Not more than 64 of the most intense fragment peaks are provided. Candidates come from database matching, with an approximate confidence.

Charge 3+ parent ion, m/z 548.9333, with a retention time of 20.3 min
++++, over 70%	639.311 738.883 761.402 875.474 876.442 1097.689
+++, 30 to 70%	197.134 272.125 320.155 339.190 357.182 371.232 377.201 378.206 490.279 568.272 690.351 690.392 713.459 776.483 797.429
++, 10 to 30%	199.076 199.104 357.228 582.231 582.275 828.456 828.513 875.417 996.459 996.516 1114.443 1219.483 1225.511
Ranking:
* QDLPNAMNAAEITEK (confidence 90%)
Mods: none | Elemental formula: C68H113N19O26S | Calculated mass: 1643.7825 Da | Precursor mass error: -2.7 ppm | Matched intensity: 27%
Matched peaks: 272.125 AAE internal | 357.182 b3 | 377.201 y3 | 490.279 y4 | 568.272 b5 | 639.311 b6 | 761.402 y7

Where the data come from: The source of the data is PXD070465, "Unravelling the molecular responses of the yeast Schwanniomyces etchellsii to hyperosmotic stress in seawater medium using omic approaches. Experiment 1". The sample: organism: Schwanniomyces etchellsii; strain: CECT 11406; material: yeast cells. Digestion of the proteins employed trypsin. For these measurements the instrument was TripleTOF 6600+.